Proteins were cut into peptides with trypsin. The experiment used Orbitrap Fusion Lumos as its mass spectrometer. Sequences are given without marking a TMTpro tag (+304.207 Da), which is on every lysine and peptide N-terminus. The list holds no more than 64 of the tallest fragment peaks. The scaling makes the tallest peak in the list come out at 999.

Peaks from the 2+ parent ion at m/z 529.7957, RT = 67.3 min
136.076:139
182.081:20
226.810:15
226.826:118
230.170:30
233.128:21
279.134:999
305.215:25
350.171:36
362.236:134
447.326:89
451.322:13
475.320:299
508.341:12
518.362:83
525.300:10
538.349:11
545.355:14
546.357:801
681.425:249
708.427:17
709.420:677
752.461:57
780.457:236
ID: GLAYAPY - 99%
PTMs: only the fixed ones | Bond coverage: 6 of 6 | Precursor neutral mass: 1057.577 Da | Specificity: one end was not made by the enzyme | Order taken from the database: none
Ion assignments: 136.076 -> Y immonium | 182.081 -> y1 | 279.134 -> y2 | 305.215 -> intact tag | 350.171 -> y3 | 362.236 -> b1 | 447.326 -> a2 | 475.320 -> b2 | 518.362 -> a3 | 546.357 -> b3 | 681.425 -> a4 | 709.420 -> b4 | 752.461 -> a5 | 780.457 -> b5